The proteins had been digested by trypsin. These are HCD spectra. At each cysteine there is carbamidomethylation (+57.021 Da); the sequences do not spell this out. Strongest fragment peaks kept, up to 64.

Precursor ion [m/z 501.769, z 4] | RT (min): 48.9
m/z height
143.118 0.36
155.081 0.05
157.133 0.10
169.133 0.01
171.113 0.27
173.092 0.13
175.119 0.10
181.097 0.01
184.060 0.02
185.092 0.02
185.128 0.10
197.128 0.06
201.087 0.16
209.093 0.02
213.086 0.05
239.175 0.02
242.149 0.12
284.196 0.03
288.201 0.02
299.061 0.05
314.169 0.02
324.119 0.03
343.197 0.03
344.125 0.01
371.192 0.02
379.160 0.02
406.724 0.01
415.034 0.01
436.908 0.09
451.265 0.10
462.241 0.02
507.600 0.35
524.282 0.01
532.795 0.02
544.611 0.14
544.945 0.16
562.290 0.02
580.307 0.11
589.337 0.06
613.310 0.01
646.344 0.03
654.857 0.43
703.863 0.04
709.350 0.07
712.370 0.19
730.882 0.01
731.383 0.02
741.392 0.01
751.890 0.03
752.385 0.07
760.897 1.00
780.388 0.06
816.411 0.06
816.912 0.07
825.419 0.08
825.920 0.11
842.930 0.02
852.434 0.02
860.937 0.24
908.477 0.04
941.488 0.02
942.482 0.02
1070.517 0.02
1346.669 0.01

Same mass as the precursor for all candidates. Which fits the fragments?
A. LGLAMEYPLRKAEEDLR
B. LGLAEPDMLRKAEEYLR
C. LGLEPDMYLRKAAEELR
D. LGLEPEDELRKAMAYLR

The answer is LGLAEPDMLRKAEEYLR, option B. Match counts for b and y ions: 6 for A, 18 for B, 5 for C and 6 for D.

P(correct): 0.99
Peaks accounted for: y1 at 175.119, y2 at 288.201, y3 at 451.265, y4 at 580.307, y5 at 709.350, y6 at 780.388, y7 at 908.477, y8++ at 532.795, y9++ at 589.337, y10++ at 654.857, y10+++ at 436.908, y11++ at 712.370, y12++ at 760.897, y12+++ at 507.600, y13++ at 825.419, y14++ at 860.937, b2 at 171.113, b3 at 284.196, y8-NH3++ at 524.282, y10-NH3++ at 646.344, y12-H2O++ at 751.890, y12-NH3++ at 752.385, y13-H2O++ at 816.411, y13-NH3++ at 816.912, a2 at 143.118, LA-CO internal at 157.133, AE-CO internal at 173.092, PD-CO internal at 185.092, LA internal at 185.128, AE internal at 201.087, PD internal at 213.086, GLA internal at 242.149, LAE internal at 314.169, PDM internal at 344.125, GLAE internal at 371.192, PDMLR internal at 613.310, y13++ iso1 at 825.920